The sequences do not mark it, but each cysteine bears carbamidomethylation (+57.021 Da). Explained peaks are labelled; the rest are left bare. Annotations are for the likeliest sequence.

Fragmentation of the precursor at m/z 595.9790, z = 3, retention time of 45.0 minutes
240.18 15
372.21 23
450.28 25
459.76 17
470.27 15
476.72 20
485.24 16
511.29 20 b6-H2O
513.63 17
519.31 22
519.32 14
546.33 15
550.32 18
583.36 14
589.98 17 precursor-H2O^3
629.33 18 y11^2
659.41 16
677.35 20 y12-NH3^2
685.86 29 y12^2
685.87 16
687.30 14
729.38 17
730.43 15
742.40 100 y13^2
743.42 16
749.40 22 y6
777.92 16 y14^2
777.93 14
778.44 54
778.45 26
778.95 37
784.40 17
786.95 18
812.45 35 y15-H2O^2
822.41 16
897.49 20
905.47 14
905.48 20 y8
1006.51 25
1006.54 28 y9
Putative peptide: SGSALINHTGVAEIFNR - strong, 90%
Chemical formula: C77H124N24O25
Share of listed intensity explained: 36%
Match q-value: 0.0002
Species: Candidatus Lokiarchaeum
Residues whose order the peaks leave open: S1-S3, N7-H8, G10-V11, A12-R17

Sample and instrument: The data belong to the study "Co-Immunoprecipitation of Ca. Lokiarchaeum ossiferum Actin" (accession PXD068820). The origin of the sample is Candidatus Lokiarchaeum ossiferum. Experimental condition: material: formaldehyde-crosslinked cell lysate; treatment: IgG beads (control); extract: immunoprecipitation, on-bead digest. The digestion used trypsin. The instrument used was timsTOF HT.